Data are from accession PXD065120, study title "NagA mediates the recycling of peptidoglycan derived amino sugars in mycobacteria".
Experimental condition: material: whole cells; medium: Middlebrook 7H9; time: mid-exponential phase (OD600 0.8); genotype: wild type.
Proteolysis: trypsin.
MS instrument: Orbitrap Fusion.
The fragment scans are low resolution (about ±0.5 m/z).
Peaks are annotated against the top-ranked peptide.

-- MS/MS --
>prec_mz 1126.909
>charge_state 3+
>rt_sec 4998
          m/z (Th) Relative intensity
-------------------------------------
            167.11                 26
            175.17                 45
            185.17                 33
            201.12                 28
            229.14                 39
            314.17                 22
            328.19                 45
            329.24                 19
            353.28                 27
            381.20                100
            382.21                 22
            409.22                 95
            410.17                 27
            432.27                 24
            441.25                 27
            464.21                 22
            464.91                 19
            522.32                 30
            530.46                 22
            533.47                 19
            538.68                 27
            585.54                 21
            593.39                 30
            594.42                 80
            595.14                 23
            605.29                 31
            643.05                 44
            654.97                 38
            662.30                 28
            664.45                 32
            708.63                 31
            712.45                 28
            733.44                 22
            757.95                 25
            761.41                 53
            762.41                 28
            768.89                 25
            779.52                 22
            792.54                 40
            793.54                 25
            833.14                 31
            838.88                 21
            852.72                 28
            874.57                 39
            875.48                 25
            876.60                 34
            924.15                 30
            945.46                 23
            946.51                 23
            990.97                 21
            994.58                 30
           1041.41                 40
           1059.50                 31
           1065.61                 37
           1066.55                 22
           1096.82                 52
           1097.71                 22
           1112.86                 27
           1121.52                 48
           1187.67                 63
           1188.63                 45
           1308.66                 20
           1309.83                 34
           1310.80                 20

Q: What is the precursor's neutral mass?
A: 3377.705 Da. Working: subtract the proton mass 1.00728 from the m/z, then multiply by 3.

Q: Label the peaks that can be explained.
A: y1 +R at 175.17; y4 +SFI at 522.32; y5 +A at 593.39; y6 +A at 664.45; y7 +K at 792.54; y9 +SD at 994.58; y10 +A at 1065.61; y10^2 at 533.47; y12 +NE at 1308.66; y12^2 at 654.97; y13^2 +D at 712.45; y14^2 +I at 768.89; y16^2 +GA at 833.14; y17^2 +S at 876.60; y21^2 at 1096.82; y25^2 at 1309.83; y29^3 at 990.97; b4 at 409.22; b6 +PV at 605.29; b7 +G at 662.30; b8 +V at 761.41; b9 +I at 874.57; b10 +A at 945.46; b11 +N at 1059.50; b11^2 at 530.46; b12 +Q at 1187.67; b12^2 at 594.42; b13^2 +P at 643.05; b14^2 +M at 708.63; b15^2 +V at 757.95; a8 at 733.44; b8^2 or a4 at 381.20; b4 isotope at 410.17; b8 isotope at 762.41; y7 isotope at 793.54; b9 isotope at 875.48; y10 isotope at 1066.55; b12 isotope at 1188.63

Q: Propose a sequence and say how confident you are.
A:
1) VDGHPVGVIANQPMVLSGAIDNEASDKAASFIR	0.99